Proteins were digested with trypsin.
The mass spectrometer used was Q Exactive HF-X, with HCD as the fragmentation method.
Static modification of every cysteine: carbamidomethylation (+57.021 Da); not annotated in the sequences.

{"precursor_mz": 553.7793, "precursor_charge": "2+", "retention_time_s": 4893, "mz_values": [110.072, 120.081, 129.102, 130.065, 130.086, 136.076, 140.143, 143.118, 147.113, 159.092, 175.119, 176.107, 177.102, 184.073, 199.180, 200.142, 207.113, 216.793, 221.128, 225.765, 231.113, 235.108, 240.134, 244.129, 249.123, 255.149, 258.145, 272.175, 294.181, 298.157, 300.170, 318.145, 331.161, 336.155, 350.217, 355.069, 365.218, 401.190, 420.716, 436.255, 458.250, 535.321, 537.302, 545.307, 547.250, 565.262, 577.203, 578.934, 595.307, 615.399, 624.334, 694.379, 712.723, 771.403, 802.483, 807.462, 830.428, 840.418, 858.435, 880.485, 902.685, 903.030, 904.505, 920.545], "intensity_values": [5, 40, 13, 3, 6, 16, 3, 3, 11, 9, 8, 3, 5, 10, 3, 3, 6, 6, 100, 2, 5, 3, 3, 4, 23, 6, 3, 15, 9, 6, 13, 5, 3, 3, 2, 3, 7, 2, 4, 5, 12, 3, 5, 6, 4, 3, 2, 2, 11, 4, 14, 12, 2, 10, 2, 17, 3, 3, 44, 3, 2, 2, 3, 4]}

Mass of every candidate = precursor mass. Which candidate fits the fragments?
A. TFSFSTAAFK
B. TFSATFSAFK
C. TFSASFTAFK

Result: A, TFSFSTAAFK. Number of matched b and y ions: 10 for A, 7 for B and 7 for C.

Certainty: high
Peaks accounted for: immonium F = 120.081 | y1-H2O = 129.102 | y1-NH3 = 130.086 | y1 = 147.113 | internal FS-CO = 207.113 | a2 = 221.128 | b2-H2O = 231.113 | internal FS = 235.108 | internal TAA = 244.129 | b2 = 249.123 | y2 = 294.181 | b3-H2O = 318.145 | internal STAA = 331.161 | b3 = 336.155 | y3 = 365.218 | y8-H2O^2+ = 420.716 | y4 = 436.255 | y5 = 537.302 | y6 = 624.334 | y7 = 771.403 | y8-H2O = 840.418 | y8 = 858.435